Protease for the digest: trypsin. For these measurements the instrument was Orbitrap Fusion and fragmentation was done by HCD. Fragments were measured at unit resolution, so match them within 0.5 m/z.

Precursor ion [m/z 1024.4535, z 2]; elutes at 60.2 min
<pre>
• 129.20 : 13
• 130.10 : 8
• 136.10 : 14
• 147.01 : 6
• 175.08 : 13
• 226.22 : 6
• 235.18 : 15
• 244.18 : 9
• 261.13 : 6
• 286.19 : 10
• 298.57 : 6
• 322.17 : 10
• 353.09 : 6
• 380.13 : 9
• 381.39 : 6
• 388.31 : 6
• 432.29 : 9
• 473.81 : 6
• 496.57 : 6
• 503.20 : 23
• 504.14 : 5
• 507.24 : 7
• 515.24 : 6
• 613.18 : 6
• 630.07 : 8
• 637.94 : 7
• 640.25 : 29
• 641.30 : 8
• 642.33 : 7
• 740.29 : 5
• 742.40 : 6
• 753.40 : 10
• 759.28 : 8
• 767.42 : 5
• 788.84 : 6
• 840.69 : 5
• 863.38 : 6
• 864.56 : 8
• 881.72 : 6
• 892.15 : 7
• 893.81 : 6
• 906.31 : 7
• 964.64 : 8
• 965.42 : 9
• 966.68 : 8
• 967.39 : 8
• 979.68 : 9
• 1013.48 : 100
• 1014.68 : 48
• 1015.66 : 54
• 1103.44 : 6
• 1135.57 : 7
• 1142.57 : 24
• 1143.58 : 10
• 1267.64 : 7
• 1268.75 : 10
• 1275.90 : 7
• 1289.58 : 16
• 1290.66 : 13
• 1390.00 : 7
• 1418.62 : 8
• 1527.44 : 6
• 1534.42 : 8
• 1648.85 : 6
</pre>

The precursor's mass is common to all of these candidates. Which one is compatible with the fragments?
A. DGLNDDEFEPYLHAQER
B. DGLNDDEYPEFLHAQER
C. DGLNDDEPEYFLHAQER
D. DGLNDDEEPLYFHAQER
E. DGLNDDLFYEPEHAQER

Final answer: A, DGLNDDEFEPYLHAQER.

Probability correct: 99%
Fragment assignments: imm. Y 136.10 | y1 175.08 | b3 286.19 | y3 432.29 | y4 503.20 | y4 iso1 504.14 | y8++ 507.24 | b5 515.24 | b6-NH3 613.18 | b6 630.07 | y5 640.25 | y5 iso1 641.30 | y6 753.40 | b7 759.28 | y12++ 767.42 | b8 906.31 | y8 1013.48 | y8 iso1 1014.68 | p-H2O++ 1015.66 | y9 1142.57 | y9 iso1 1143.58 | y10 1289.58 | y10 iso1 1290.66 | y11 1418.62